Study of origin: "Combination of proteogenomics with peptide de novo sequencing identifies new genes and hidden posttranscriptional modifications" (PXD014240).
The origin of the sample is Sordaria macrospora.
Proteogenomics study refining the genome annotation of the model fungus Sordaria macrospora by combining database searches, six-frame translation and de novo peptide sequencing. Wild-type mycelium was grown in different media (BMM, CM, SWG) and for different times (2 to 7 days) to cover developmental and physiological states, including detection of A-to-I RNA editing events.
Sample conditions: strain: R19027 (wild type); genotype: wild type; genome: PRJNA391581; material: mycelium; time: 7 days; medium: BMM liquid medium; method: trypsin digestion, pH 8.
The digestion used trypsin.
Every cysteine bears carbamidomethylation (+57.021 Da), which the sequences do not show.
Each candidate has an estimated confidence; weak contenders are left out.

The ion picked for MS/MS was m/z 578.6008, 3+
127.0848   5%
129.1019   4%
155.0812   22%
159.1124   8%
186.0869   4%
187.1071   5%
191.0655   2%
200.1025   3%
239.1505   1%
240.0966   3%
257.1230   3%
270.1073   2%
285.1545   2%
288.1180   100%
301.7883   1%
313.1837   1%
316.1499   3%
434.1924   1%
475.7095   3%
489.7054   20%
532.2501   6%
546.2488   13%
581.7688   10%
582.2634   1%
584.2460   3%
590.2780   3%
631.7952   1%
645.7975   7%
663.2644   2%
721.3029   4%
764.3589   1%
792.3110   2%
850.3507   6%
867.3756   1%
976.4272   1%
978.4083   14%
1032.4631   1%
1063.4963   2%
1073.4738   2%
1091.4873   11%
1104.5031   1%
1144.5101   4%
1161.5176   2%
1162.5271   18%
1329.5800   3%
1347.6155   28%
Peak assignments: 288.1180 (y3); 1347.6155 (b12); 155.0812 (int PG); 489.7054 (b8++); 1162.5271 (b10); 978.4083 (b8); 546.2488 (b9++); 1091.4873 (b9); 581.7688 (b10++); 159.1124 (a2); 645.7975 (b11++); 850.3507 (b7); 187.1071 (b2); 127.0848 (int PG-CO); 1144.5101 (b10-H2O); 186.0869 (int QG); 721.3029 (b6); 200.1025 (int AQ); 316.1499 (b3); 257.1230 (int AQG); 1329.5800 (b12-H2O); 584.2460 (b5); 191.0655 (y2); 1073.4738 (b9-H2O); 1063.4963 (a9); 270.1073 (y3-H2O); 285.1545 (int QGV); 313.1837 (int QLA)
Assignment: SVEMHHEQLAQGVPGD
Estimated confidence: 0.99
Mods: none | Calculated mass: 1732.7839 Da | Matched intensity: 89% | Bonds covered: 12 of 15 | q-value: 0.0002 | Protein: Elongation factor 1-alpha (TEF, Q09069) | Organism: Sordaria macrospora